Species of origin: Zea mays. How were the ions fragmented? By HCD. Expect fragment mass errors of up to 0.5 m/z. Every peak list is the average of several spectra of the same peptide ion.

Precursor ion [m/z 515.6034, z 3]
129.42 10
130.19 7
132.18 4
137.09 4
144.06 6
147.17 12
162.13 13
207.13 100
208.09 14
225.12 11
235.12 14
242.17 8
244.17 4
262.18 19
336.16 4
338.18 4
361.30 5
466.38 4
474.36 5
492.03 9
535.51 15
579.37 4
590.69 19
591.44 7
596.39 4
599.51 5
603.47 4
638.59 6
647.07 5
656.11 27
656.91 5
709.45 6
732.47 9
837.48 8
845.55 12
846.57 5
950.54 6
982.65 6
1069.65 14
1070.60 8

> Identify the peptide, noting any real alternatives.
SFLQSHLEELVDK
Estimated probability: 99%

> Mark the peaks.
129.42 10 ?
130.19 7 ?
132.18 4 ?
137.09 4 ?
144.06 6 ?
147.17 12 y(1)
162.13 13 ?
207.13 100 a(2)
208.09 14 ?
225.12 11 ?
235.12 14 b(2)
242.17 8 ?
244.17 4 y(2)-H2O
262.18 19 y(2)
336.16 4 ?
338.18 4 ?
361.30 5 y(3)
466.38 4 ?
474.36 5 y(4)
492.03 9 y(8)(2+)
535.51 15 y(9)(2+)
579.37 4 ?
590.69 19 ?
591.44 7 ?
596.39 4 ?
599.51 5 y(10)(2+)
603.47 4 y(5)
638.59 6 ?
647.07 5 y(11)-H2O(2+)
656.11 27 y(11)(2+)
656.91 5 ?
709.45 6 ?
732.47 9 y(6)
837.48 8 ?
845.55 12 y(7)
846.57 5 y(7) M+1
950.54 6 ?
982.65 6 y(8)
1069.65 14 y(9)
1070.60 8 y(9) M+1

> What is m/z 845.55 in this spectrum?
The peak at m/z 845.55 is the ion y(7), which here means the last 7 residues (LEELVDK), charge 1+.